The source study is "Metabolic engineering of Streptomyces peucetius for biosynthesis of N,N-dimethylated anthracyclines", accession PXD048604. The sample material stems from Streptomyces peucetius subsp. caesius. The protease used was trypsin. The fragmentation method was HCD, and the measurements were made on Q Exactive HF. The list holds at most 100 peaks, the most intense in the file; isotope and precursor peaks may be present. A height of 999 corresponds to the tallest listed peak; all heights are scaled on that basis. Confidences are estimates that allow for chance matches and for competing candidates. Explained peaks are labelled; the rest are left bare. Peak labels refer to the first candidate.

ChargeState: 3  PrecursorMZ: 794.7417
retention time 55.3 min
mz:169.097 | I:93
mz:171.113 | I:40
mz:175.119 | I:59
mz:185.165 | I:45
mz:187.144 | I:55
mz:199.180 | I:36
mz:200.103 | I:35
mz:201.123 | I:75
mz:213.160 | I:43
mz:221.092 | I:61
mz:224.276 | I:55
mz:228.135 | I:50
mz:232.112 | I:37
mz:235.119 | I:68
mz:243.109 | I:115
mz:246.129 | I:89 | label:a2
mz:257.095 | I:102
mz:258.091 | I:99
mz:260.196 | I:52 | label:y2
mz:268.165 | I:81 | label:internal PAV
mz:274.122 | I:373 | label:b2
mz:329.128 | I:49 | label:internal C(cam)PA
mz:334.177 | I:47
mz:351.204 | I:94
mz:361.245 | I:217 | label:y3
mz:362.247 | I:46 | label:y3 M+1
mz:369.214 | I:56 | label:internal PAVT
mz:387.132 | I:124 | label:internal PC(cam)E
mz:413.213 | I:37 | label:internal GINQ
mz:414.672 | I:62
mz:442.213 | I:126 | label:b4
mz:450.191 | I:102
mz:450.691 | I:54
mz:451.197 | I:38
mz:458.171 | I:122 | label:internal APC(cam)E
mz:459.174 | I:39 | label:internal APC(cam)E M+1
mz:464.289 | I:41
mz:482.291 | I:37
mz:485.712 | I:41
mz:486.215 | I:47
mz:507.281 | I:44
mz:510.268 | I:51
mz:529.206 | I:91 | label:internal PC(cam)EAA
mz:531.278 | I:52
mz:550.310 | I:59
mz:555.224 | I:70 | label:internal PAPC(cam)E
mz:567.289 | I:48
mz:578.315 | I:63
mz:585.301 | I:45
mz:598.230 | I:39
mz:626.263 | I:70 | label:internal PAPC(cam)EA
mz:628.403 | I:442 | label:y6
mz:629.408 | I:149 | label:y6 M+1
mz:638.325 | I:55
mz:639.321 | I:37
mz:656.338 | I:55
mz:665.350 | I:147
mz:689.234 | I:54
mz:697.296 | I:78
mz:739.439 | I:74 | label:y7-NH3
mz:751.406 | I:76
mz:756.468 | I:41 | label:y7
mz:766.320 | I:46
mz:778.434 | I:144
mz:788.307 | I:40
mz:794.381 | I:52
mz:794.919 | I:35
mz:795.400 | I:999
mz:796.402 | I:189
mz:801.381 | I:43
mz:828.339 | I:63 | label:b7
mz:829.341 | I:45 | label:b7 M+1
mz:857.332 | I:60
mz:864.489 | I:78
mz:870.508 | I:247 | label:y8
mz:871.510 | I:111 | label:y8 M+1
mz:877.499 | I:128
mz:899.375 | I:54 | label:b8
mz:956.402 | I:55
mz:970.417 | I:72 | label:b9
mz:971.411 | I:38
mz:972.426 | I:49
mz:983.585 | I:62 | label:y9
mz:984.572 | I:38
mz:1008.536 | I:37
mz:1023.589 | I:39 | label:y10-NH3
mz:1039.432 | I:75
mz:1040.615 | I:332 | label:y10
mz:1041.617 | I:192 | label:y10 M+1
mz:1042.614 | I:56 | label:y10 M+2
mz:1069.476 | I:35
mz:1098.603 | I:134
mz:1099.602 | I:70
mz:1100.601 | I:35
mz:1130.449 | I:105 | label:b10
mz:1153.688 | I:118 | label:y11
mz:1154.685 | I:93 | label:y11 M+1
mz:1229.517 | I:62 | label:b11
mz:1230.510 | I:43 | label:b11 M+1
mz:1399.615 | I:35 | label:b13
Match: LC(cam)PAPC(cam)EAAC(cam)VLGINQPAVTIK
Estimated confidence: 0.99
Mods: carbamidomethylation on C2, carbamidomethylation on C6 and carbamidomethylation on C10
Monoisotopic mass: 2381.1905 Da
Error: +5.3 ppm
Matched intensity: 45%
From protein: Glutamate synthase subunit beta (OGH68_08785, A0ABY6I3K6)
Protein positions: 97-118
Taxon: Streptomyces peucetius
Neutral mass: 2381.203 Da